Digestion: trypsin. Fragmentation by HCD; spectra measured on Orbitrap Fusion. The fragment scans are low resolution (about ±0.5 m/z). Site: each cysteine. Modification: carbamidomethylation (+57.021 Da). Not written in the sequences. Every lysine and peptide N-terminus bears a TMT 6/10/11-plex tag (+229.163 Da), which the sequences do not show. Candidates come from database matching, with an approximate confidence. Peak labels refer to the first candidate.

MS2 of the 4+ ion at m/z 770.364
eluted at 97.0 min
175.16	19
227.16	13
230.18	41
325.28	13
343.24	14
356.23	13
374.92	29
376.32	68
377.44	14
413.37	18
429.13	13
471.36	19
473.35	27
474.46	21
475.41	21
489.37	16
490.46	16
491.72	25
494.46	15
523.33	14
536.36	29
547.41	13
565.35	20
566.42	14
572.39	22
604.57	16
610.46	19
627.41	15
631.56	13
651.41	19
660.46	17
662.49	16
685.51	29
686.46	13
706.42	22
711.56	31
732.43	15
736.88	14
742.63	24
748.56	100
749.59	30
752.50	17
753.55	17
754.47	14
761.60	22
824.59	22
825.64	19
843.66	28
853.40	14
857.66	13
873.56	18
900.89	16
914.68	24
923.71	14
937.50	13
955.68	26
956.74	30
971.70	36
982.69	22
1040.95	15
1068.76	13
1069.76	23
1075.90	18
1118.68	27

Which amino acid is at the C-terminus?
K = lysine.

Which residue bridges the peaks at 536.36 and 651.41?
Measured gap 115.05 versus residue mass 115.03: a match to aspartate (D).

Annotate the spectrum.
y1 +K = 376.32 | y2 +C = 536.36 | y3 +D = 651.41 | y4 +P = 748.56 | y4^2 = 374.92 | b2 +QD = 473.35 | b3 +V = 572.39 | b4 +I = 685.51 | b6 +SA = 843.66 | b7 +A = 914.68 | b8 +G = 971.70 | b9 or y18^2 = 1118.68 | y1 isotope = 377.44 | b4 isotope = 686.46 | y4 isotope = 749.59

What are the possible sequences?
QDVISAAGFCQFSSSADCAVPDCK
Assignment confidence: 99%
Alternative assignments: nothing close

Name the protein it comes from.
Zinc finger protein castor homolog 1 (CASZ1, Q86V15), residues 1540 to 1563.

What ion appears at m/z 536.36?
m/z 536.36, ion y2, the last 2 residues (CK), charge 1+.

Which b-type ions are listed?
b2, b3, b4, b6, b7 and b8.